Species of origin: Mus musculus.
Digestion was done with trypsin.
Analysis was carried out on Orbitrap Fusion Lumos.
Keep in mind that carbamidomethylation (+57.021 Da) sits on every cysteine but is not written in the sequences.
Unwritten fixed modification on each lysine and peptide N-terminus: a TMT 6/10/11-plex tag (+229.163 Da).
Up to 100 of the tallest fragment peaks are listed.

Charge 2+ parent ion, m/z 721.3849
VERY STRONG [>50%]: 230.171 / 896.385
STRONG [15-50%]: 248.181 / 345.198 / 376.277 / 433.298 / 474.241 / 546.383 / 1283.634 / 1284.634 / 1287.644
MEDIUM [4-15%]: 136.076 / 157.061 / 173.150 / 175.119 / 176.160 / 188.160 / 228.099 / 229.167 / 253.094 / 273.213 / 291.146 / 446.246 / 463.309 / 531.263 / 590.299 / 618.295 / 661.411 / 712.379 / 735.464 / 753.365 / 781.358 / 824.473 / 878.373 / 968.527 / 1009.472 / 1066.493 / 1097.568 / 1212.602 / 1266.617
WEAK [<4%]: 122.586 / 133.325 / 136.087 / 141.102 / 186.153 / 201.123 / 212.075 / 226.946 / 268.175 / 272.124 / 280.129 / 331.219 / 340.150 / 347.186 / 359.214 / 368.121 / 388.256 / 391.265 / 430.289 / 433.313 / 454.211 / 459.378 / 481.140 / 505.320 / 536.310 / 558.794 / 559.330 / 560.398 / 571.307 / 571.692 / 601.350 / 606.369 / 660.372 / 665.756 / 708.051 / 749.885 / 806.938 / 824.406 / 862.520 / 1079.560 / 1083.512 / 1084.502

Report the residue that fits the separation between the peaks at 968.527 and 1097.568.
The gap amounts to 129.041; the matching residue is glutamate (E) at residue mass 129.043.

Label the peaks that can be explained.
Imm-Y 136.076, tag ion 230.171, b1 345.198, y1 376.277, y2 433.298, a2 446.246, b2 474.241, b3 531.263, y3 546.383, a4 590.299, b4 618.295, y4 661.411, precursor-H2O++ 712.379, a5 753.365, b5 781.358, y5 824.473, b6-H2O 878.373, b6 896.385, y7 968.527, b7 1009.472, b8 1066.493, y8-H2O 1079.560, y8 1097.568

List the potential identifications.
DEGSYDLGK
Posterior probability: 99%

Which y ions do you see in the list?
y1, y2, y3, y4, y5, y7 and y8.